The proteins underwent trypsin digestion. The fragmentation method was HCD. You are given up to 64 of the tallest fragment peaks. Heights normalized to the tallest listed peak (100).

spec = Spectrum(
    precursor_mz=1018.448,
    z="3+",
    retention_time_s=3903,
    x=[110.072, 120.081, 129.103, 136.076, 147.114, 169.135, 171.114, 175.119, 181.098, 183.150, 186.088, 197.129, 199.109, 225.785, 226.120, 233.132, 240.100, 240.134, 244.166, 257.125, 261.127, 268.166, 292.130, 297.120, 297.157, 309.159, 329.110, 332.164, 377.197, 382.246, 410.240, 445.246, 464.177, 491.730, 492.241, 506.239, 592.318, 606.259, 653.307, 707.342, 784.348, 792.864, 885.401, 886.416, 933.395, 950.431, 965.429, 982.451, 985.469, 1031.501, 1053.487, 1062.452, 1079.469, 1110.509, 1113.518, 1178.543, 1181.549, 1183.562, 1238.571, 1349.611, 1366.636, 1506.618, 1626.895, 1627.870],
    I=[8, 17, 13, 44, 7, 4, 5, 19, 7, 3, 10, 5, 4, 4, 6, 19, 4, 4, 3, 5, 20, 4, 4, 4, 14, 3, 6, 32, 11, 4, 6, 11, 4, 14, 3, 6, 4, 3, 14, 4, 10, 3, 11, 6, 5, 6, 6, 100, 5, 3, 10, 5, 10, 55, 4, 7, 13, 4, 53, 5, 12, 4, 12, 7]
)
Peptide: M[+15.9949]IALFDNEEVGSDSYQGAGAPTMFEAMR, probability 0.99
Precursor neutral mass: 3052.322 Da
Peaks accounted for:
ion	m/z
immonium F	120.081
immonium Y	136.076
PT-CO internal	171.114
y(1)	175.119
PT-H2O internal	181.098
QG internal	186.088
b(2)-CH4SO	197.129
PT internal	199.109
GAP internal	226.120
a(2)	233.132
QGA internal	257.125
b(2)	261.127
b(3)-CH4SO	268.166
YQ internal	292.130
AGAP internal	297.157
b(3)	332.164
y(3)	377.197
b(4)	445.246
y(8)++	491.730
y(4)	506.239
b(5)	592.318
PTMFE internal	606.259
y(5)	653.307
b(6)	707.342
y(6)	784.348
y(7)	885.401
b(8)-NH3	933.395
b(8)	950.431
y(8)-NH3	965.429
y(8)	982.451
y(9)	1053.487
b(9)-NH3	1062.452
b(9)	1079.469
y(10)	1110.509
b(10)	1178.543
y(11)	1181.549
y(12)	1238.571
y(13)-NH3	1349.611
y(13)	1366.636